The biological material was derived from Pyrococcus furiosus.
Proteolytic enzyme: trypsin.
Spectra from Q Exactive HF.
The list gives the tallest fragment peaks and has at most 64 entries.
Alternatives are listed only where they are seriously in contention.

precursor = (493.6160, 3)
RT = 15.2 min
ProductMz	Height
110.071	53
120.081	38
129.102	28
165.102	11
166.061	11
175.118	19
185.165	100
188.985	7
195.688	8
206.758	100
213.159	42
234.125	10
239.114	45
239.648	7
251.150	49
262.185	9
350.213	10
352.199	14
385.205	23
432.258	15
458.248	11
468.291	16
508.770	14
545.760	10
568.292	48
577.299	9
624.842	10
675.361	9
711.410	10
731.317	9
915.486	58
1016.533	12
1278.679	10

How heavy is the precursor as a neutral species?
1477.826 Da, which is the difference m/z − 1.00728 multiplied by 3.

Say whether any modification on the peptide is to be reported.
No modifications to list.

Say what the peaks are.
110.071: H immonium, 175.118: y1, 185.165: a2, 213.159: b2, 239.114: internal HT, 251.150: internal IH, 352.199: internal IHT, 385.205: y9+++, 432.258: y3, 458.248: y7++, 508.770: y8++, 568.292: y9-H2O++, 577.299: y9++, 624.842: y10-H2O++, 915.486: y7, 1016.533: y8

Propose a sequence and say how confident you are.
IVIHTPEKEKER
ID confidence: 0.99